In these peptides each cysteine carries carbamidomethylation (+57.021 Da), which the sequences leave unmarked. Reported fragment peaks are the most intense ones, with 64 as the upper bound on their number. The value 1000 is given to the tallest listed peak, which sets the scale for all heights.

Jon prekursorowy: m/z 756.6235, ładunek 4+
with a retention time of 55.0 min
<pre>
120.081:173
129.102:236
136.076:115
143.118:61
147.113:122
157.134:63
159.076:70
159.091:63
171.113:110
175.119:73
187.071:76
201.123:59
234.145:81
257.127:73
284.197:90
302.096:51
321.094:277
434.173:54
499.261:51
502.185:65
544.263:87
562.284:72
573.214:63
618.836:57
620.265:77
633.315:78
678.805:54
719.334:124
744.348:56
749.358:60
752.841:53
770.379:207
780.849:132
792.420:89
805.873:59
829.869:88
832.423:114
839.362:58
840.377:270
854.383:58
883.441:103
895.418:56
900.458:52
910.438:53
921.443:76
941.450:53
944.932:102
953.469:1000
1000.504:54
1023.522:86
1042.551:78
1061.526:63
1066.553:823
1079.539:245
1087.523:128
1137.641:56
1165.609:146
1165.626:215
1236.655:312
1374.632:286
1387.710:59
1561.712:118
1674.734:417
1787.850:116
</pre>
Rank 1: DADLRPGDIIVAINGESAEGM[Oxidation]LHAEAQSK
Confidence: near certain
Precursor error: -0.6 ppm
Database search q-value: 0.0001
From protein: PDZ and LIM domain protein 2 (PDLIM2, Q96JY6)
Residues: 40-68
Species: Homo sapiens
Observed mass: 3022.465 Da
Stretches of unproven order: D1-A2, L4-D8, G15-E16, S17-E19, G20-L22, E25-Q27
Peak annotations: y(1)-H2O 129.10; internal VA-CO 143.12; y(1) 147.11; a(2) 159.08; internal VA 171.11; b(2) 187.07; y(2) 234.15; internal IVA 284.20; b(3) 302.10; y(10)++ 544.26; y(5) 562.28; b(12)++ 618.84; y(6) 633.32; y(13)-H2O++ 678.81; y(7) 770.38; y(15)++ 780.85; b(8) 840.38; b(9) 953.47; y(10)-CH4SO 1023.52; b(10) 1066.55; y(10) 1087.52; b(11) 1165.63; b(12) 1236.66; y(13) 1374.63; y(16) 1674.73; y(17) 1787.85

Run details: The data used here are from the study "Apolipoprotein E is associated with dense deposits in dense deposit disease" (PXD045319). organism=Homo sapiens. Recorded for this sample: material: laser-microdissected glomeruli (FFPE kidney biopsy). The protease here was trypsin.